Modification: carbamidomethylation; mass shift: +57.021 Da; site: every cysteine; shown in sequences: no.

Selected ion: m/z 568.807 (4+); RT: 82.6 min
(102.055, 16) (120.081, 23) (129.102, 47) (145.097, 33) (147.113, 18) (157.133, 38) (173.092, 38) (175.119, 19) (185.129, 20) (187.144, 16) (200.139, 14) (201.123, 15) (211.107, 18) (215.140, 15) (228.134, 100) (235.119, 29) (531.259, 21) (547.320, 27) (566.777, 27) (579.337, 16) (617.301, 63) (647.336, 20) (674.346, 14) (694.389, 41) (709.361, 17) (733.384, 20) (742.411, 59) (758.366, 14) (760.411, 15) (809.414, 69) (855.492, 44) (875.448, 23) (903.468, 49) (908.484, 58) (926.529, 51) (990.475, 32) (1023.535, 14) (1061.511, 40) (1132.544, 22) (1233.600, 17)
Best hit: KILNESGLAITAADDLDDAAKK (near certain, 99%)
Formula: C97H166N26O36
Calculated monoisotopic mass: 2271.1958 Da
Bonds covered: 10 of 21
Neutral mass: 2271.199 Da
Peak assignments:
(102.055, 16)(imm E) (120.081, 23)(?) (129.102, 47)(y1-18) (145.097, 33)(?) (147.113, 18)(y1) (157.133, 38)(?) (173.092, 38)(?) (175.119, 19)(?) (185.129, 20)(?) (187.144, 16)(?) (200.139, 14)(?) (201.123, 15)(?) (211.107, 18)(?) (215.140, 15)(?) (228.134, 100)(?) (235.119, 29)(?) (531.259, 21)(y10^2) (547.320, 27)(?) (566.777, 27)(y11^2) (579.337, 16)(?) (617.301, 63)(y12^2) (647.336, 20)(y6) (674.346, 14)(?) (694.389, 41)(?) (709.361, 17)(y14^2) (733.384, 20)(?) (742.411, 59)(b7) (758.366, 14)(?) (760.411, 15)(?) (809.414, 69)(?) (855.492, 44)(b8) (875.448, 23)(y8) (903.468, 49)(?) (908.484, 58)(?) (926.529, 51)(b9) (990.475, 32)(y9) (1023.535, 14)(?) (1061.511, 40)(y10) (1132.544, 22)(y11) (1233.600, 17)(y12)
Likely also present: LNVDFTTVAR [z=2] - 175.119 y1, 228.134 b2, 547.320 y5, 694.389 y6, 809.414 y7, 908.484 y8

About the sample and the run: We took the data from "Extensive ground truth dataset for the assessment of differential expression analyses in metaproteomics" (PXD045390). Cleaved with trypsin. Mass spectrometer: Orbitrap Exploris 480. Fragmentation method: HCD.